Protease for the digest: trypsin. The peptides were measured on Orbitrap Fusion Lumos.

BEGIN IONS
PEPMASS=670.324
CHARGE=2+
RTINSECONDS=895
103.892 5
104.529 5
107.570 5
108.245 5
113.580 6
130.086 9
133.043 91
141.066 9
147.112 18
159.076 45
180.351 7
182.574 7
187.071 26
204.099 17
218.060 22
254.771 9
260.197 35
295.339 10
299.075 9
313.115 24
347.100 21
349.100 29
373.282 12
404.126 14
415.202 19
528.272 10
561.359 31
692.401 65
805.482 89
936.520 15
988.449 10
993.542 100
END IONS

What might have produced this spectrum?
DAC(cam)GMLMSTILK
P(correct): 99%

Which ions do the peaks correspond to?
m/z 130.086: y1-17
m/z 133.043: Imm-C(cam)
m/z 147.112: y1
m/z 159.076: a2
m/z 187.071: b2
m/z 218.060: int C(cam)G
m/z 260.197: y2
m/z 347.100: b3
m/z 349.100: int C(cam)GM
m/z 373.282: y3
m/z 404.126: b4
m/z 561.359: y5
m/z 692.401: y6
m/z 805.482: y7
m/z 936.520: y8
m/z 993.542: y9